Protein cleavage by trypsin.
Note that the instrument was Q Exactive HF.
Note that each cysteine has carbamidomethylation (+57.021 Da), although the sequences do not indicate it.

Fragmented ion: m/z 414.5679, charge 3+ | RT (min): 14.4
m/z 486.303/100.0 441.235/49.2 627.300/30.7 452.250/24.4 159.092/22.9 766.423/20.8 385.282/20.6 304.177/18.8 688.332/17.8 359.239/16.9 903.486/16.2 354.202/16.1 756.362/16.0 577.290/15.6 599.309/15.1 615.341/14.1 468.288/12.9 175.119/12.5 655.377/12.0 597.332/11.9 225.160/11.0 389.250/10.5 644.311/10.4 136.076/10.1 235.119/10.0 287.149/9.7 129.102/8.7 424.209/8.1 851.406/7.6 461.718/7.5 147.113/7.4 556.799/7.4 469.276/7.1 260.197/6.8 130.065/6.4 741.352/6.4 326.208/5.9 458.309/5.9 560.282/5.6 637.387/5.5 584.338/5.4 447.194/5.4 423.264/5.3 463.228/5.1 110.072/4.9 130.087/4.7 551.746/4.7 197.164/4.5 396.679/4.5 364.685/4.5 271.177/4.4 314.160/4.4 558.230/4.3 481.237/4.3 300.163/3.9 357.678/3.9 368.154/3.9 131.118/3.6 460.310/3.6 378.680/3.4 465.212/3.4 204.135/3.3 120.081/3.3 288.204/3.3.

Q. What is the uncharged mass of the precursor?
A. In daltons, 1240.682, from (m/z − 1.00728) × 3.

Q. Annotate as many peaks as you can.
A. y7++ 452.250, y6+ 766.423, b6-H2O+ 688.332, y7+ 903.486, Imm-Y 136.076, y1-H2O+ 129.102, y1+ 147.113, y2+ 260.197, y5+ 637.387, y3+ 423.264, Imm-H 110.072, y1-NH3+ 130.087

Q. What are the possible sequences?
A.
1) IQPHETIYLK (0.99)
Another precursor seems to contribute: FRHWEPTIR (3+, m/z 414.56): y1+ 175.119, y2+ 288.204, b2+ 304.177, y3+ 389.250, b3+ 441.235, y4+ 486.303, b5+ 756.362